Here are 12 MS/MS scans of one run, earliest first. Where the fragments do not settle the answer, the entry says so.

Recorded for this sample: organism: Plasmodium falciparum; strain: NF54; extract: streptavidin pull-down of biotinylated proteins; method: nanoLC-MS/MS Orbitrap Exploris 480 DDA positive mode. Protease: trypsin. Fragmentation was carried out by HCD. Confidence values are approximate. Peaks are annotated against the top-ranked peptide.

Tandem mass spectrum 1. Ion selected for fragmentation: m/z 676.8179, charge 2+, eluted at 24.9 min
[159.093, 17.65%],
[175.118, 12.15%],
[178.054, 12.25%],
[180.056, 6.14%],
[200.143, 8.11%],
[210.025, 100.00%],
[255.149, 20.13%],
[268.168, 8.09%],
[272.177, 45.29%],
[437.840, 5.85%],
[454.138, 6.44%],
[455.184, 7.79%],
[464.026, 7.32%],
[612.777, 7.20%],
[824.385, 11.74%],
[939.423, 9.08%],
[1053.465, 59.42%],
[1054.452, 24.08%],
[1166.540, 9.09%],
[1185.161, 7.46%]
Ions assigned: y1 175.118; y7 824.385; y8 939.423; y9 1053.465; y10 1166.540; a2 272.177; immonium W 159.093
Interpretation: WINDTNSFAER (very strong, 99%)
Neutral mass: 1351.621 Da

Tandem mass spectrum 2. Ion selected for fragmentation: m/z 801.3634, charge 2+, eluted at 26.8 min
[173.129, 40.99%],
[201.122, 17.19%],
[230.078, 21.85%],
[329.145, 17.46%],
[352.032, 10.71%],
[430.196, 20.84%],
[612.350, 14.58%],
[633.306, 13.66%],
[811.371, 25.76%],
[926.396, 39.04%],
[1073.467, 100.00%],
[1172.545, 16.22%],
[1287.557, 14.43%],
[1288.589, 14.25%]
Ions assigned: y7 811.371; y8 926.396; y9 1073.467; y10 1172.545; y11 1287.557; b2 201.122; b4 430.196; a2 173.129; internal ND 230.078; internal NDV 329.145
Interpretation: SLNDVFDNNSSYAR (strong, 90%)
Neutral mass: 1600.712 Da

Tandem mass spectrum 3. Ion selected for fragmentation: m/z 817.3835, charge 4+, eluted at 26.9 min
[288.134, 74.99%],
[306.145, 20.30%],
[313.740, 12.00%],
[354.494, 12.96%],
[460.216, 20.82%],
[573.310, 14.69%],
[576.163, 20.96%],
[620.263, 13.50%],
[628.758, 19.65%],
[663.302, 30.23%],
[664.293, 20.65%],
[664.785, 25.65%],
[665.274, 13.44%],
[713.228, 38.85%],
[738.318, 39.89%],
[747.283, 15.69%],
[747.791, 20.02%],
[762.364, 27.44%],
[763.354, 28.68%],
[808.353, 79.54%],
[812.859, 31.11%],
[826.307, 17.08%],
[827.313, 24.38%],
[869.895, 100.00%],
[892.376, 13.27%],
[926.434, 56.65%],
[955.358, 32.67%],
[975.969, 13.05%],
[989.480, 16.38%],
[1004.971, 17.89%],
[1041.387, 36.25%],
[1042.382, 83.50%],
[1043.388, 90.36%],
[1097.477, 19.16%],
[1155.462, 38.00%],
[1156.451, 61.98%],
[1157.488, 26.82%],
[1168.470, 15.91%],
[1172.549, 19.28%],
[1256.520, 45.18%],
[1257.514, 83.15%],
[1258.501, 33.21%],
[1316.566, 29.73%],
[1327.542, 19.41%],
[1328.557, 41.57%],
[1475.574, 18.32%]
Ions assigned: y6 663.302; y7 762.364; y12 1316.566; b14++ 763.354; b15++ 812.859; b16++ 869.895; b17++ 926.434; b18++ 975.969
Interpretation: KVQNLC(+57.02)GDDTADHAVNIVGYGNYVNSEGEK (weak, 60%)
Neutral mass: 3265.505 Da

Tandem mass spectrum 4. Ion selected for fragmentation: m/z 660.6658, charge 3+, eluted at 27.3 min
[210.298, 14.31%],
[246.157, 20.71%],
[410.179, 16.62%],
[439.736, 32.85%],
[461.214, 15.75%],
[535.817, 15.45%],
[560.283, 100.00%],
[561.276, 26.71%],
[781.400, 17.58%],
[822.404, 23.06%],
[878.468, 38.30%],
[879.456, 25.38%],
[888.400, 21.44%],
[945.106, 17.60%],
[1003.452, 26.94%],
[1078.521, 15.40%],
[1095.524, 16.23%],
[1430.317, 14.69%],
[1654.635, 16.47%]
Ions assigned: y7 781.400; y8 878.468; y8++ 439.736; b9 1003.452
Interpretation: TNC(+57.02)KPSLSDVPYAEISAK (weak, 60%)
Neutral mass: 1978.976 Da

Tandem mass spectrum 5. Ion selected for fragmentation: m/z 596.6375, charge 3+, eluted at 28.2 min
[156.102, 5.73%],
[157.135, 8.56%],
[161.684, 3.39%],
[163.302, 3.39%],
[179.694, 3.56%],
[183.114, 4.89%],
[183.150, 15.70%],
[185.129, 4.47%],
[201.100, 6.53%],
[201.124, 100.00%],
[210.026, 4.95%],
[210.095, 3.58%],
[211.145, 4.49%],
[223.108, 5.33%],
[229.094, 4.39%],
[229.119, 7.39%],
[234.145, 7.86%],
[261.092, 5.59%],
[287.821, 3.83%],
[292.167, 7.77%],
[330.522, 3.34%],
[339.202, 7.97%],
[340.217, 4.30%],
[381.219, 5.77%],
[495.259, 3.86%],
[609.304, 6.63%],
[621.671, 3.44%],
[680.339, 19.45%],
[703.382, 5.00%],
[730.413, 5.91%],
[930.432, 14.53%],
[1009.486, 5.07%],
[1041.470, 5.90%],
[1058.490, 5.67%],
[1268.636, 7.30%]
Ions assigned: y2 234.145; y3 381.219; y4 495.259; y5 609.304; y6 680.339; y8 930.432; y9 1058.490; y11 1268.636; b2 229.119; b6 730.413; y9-NH3 1041.470; a2 201.124; internal PI-CO 183.150; internal NN-CO 201.100; internal PI 211.145; internal NN 229.094; internal YK 292.167; internal PIQ 339.202
Interpretation: DIYKPIQSYANNFSK (very strong, 99%)
Neutral mass: 1786.891 Da

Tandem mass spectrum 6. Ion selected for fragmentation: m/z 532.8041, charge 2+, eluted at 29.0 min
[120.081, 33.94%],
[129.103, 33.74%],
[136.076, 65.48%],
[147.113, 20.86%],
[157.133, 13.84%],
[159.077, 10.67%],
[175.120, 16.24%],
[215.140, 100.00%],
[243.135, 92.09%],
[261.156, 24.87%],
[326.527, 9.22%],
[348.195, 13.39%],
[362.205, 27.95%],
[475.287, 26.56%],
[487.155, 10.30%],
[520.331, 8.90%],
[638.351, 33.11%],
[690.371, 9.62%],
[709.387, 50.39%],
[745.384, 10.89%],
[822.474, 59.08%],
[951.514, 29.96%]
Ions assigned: y1 147.113; y2 261.156; y3 362.205; y4 475.287; y5 638.351; y6 709.387; y7 822.474; y8 951.514; b2 243.135; y1-H2O 129.103; a2 215.140; immonium Y 136.076
Interpretation: IELAYLTNK (very strong, 99%)
Neutral mass: 1063.594 Da

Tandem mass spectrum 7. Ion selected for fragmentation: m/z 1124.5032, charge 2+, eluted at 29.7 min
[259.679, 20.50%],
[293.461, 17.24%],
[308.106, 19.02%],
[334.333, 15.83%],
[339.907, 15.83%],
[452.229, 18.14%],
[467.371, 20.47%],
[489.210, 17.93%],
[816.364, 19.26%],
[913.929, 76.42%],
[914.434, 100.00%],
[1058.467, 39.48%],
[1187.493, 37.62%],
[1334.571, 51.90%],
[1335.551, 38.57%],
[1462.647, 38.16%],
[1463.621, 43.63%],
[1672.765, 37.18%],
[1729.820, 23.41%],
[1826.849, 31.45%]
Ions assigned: y3 452.229; y6 816.364; y9 1058.467; y10 1187.493; y11 1334.571; y12 1462.647; y14 1672.765; y15 1729.820; y16 1826.849; y16++ 913.929; b2 308.106; b8 914.434
Interpretation: FC(+57.02)NPGPIQFEGNASNYYNR (very strong, 99%)
Neutral mass: 2246.992 Da

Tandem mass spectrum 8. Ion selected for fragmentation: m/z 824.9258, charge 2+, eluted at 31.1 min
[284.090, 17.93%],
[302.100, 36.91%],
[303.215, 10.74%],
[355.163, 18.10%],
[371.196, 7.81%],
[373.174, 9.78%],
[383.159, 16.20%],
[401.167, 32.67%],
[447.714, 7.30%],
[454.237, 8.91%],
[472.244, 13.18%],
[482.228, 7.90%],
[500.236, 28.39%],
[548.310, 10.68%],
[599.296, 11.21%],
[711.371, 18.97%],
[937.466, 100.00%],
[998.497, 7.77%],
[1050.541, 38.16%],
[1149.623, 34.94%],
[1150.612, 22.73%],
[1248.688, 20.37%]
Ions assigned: y6 548.310; y7 711.371; y9 937.466; y10 1050.541; y11 1149.623; y12 1248.688; b3 302.100; b4 401.167; b5 500.236; b6 599.296; b3-H2O 284.090; b4-H2O 383.159; b5-H2O 482.228; a4 373.174; a5 472.244; internal GDVV 371.196
Interpretation: EGDVVVLPEYGGSSLK (strong, 90%)
Neutral mass: 1647.837 Da

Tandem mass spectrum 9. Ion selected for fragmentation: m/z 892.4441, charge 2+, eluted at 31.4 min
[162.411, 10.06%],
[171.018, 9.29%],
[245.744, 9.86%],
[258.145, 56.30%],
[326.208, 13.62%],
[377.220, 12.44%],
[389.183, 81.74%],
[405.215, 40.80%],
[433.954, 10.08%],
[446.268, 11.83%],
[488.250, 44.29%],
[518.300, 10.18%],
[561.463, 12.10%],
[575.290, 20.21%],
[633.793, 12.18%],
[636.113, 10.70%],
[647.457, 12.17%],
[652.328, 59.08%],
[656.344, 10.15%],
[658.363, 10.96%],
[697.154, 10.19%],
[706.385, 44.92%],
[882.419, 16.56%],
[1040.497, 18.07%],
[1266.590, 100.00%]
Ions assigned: y6 652.328; y8 882.419; y10 1040.497; y12 1266.590; y12++ 633.793; b3 258.145; b4 405.215; b5 518.300; a4 377.220
Interpretation: SGLFLPESATEPSYTGK (strong, 90%)
Neutral mass: 1782.874 Da

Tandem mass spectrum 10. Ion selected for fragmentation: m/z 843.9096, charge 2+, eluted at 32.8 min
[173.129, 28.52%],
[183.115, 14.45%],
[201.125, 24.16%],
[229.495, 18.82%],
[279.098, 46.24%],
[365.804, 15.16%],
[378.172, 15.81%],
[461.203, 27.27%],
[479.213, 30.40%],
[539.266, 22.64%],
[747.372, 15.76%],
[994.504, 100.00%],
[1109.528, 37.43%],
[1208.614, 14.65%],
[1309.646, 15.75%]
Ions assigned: y4 539.266; y9 994.504; y10 1109.528; y11 1208.614; y12 1309.646; b2 279.098; b3 378.172; b4 479.213; b4-H2O 461.203; internal VT-CO 173.129; internal VT-H2O 183.115; internal VT 201.125
Interpretation: YDVTVDPTGTVNFMK (strong, 90%)
Neutral mass: 1685.805 Da

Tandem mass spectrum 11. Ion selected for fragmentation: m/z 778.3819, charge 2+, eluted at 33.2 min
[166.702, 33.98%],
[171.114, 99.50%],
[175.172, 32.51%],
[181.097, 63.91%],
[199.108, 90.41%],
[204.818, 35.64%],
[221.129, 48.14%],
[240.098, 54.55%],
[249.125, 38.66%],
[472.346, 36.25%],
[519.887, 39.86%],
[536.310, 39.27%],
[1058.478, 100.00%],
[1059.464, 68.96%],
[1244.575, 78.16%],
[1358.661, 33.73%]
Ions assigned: y4 536.310; y8 1058.478; y10 1244.575; b2 199.108; b2-H2O 181.097; a2 171.114
Interpretation: PTISVYEDDLFEK (strong, 90%)
Neutral mass: 1554.749 Da

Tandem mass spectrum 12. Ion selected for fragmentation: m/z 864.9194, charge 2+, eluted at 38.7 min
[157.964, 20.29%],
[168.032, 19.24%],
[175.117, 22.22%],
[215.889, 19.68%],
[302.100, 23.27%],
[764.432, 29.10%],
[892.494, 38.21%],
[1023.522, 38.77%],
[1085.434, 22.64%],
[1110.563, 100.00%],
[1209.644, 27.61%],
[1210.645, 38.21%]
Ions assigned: y1 175.117; y6 764.432; y7 892.494; y8 1023.522; y9 1110.563; y10 1209.644; internal DGE 302.100; y10 iso1 1210.645
Interpretation: FADGEVSMQFLESIR (strong, 90%)
Neutral mass: 1727.824 Da